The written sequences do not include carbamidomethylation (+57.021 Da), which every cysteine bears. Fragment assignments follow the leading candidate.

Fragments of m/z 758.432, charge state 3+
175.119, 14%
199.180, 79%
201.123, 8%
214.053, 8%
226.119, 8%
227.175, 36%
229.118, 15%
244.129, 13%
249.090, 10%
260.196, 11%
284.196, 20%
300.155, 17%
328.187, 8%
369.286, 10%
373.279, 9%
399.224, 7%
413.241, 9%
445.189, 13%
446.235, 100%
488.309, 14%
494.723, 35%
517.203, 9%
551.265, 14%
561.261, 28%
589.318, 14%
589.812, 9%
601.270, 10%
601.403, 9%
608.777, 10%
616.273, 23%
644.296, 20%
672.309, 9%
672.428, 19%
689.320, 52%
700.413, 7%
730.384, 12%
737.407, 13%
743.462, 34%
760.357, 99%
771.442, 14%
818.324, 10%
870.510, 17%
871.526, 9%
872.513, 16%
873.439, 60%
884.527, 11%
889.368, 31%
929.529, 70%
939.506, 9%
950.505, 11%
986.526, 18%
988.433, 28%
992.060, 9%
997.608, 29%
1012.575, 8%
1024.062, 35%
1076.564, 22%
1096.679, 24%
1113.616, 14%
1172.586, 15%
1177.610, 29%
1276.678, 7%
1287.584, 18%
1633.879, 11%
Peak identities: a2 = 199.180, b2 = 227.175, y2 = 260.196, b3 = 284.196, int. AID = 300.155, y3 = 373.279, int. LGID = 399.224, int. AIDL = 413.241, y4 = 488.309, y11++ = 589.318, y6 = 672.428, y7 = 743.462, y8 = 872.513, b8 = 884.527, y9 = 929.529, y19-CH4SO++ = 992.060, b9 = 997.608, y19++ = 1024.062, y10 = 1076.564, b10 = 1096.679, y11-CH4SO = 1113.616, y11 = 1177.610, y12 = 1276.678, y15 = 1633.879
Peptide: LLGIDKPFLVTM(ox)GEAAIDLLK
Confidence in the match: high, 99%
Formula: C105H177N23O30S | Calculated mass: 2272.2752 Da | Cleavages seen: 14 of 20 | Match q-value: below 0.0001 | Residues the ladder does not order: I4-K6, P7-F8, A16-I17, L20-K21
Probably co-isolated: ICDQVSDAVLDALLAQDPSSR/3 at m/z 758.37, with y1 = 175.119, y4 = 446.235, b4 = 517.203, y5 = 561.261, b5 = 616.273, y6 = 689.320, y7 = 760.357, y8 = 873.439, b8 = 889.368, y9 = 986.526, b9 = 988.433, y11 = 1172.586, b12 = 1287.584

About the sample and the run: Recorded for this sample: organism: Synechococcus; treatment: uninfected. Cleaved with trypsin. The fragmentation method was HCD, and the measurements were made on Q Exactive.